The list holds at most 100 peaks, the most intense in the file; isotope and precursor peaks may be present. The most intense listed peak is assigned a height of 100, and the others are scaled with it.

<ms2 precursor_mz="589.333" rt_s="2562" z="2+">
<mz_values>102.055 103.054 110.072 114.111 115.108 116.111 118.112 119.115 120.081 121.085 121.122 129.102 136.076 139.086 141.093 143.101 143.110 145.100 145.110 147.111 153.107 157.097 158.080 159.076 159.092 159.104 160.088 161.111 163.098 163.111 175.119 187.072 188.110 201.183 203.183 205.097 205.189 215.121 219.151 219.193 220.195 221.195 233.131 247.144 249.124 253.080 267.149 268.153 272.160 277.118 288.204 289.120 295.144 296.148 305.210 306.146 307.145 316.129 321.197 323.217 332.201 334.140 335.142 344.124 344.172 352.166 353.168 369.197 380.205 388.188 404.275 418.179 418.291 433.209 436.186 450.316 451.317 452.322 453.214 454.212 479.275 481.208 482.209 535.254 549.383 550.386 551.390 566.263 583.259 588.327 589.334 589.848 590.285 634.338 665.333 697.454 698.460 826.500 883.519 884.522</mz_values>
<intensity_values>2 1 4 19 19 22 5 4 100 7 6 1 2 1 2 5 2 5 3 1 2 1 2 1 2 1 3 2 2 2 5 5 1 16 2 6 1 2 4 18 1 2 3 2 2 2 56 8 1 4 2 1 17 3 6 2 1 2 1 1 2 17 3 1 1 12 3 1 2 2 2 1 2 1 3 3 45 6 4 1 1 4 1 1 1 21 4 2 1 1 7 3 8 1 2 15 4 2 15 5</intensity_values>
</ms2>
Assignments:
ion	m/z
y1 +K[+304.2054]	451.317
y2 +V	550.386
y3 +F	697.454
y4 +E	826.500
y5 +G	883.519
b2 +FF	295.144
b3 +G	352.166
b4 +E	481.208
a2	267.149
a4	453.214
precursor^2	589.334
int(GE-CO)	159.076
int(GE)	187.072
int(FG)	205.097
int(FV-CO)	219.151
int(FV)	247.144
int(EF-CO)	249.124
int(EF)	277.118
int(FGE-H2O)	316.129
int(FGE)	334.140
int(GEFV)	433.209
immonium E	102.055
whole tag	305.210
reporter	114.111
reporter	115.108
reporter	116.111
reporter	118.112
reporter	119.115
reporter	121.122
a2 isotope	268.153
b2 isotope	296.148
int(FGE) isotope	335.142
b3 isotope	353.168
y1 isotope	452.322
a4 isotope	454.212
b4 isotope	482.209
y2 isotope	551.390
y3 isotope	698.460
y5 isotope	884.522
ID: FFGEFVK[+304.2054]
Confidence: 0.99
Modifications: an iTRAQ 8-plex tag on K7
Formula: C52[13C]7H84N11[15N]O13
Theoretical neutral mass: 1176.6486 Da
Matched intensity: 59%
Backbone bonds with an ion: 5 of 6
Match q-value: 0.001
Protein match: Glutathione S-transferase (C7M84_014564, A0A3R7Q373)
Protein positions: 268-274
Measured neutral mass: 1176.651 Da
Order taken from the database: none

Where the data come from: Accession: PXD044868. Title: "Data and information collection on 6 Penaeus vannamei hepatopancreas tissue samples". Organism(s): Penaeus vannamei. Experimental condition: material: hepatopancreas; treatment: white spot syndrome virus infection; time: 12 h post infection. Protein cleavage by trypsin. The mass spectrometer used for acquisition was Q Exactive HF.